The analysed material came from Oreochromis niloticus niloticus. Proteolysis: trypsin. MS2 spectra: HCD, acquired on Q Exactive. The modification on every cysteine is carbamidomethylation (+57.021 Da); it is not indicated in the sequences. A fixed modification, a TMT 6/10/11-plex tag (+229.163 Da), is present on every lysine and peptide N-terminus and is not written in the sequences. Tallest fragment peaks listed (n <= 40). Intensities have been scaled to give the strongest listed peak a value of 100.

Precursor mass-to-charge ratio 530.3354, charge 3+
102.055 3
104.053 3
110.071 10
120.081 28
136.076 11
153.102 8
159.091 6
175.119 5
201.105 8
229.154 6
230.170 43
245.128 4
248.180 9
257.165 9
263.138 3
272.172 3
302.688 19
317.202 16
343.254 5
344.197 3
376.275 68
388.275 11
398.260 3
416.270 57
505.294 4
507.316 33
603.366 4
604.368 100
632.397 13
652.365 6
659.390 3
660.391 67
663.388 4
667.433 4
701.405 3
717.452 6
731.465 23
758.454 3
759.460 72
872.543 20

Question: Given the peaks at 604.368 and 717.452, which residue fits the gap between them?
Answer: Observed difference: 113.084. Matching residue: leucine or isoleucine (L/I). Residue mass: 113.084.

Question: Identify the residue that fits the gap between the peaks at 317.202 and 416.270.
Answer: The spacing comes out at 99.068. That corresponds to valine (V), residue mass 99.068.

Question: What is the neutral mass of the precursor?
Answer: The m/z less the proton mass (1.00728), all multiplied by 3, is 1587.984 Da.

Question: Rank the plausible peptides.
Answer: SVPFVIIPMK
Posterior probability: 99%

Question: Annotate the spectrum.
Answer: 104.053 immonium M, 120.081 immonium F, 230.170 tag ion, 245.128 internal PF, 302.688 y(3)++, 317.202 b(1), 344.197 internal VPF, 376.275 y(1), 388.275 a(2), 398.260 b(2)-H2O, 416.270 b(2), 507.316 y(2), 604.368 y(3), 632.397 a(4), 660.391 b(4), 717.452 y(4), 731.465 a(5), 759.460 b(5), 872.543 b(6)

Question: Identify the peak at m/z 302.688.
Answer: The signal at m/z 302.688 is annotated y(3)++: the last 3 residues (PMK), charge 2+.

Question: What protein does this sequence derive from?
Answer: Complement C3 (LOC100700974, A0A669DMD7), residues 880 to 889 (shared; other genes: 2).

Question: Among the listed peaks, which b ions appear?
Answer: b1, b2, b4, b5 and b6.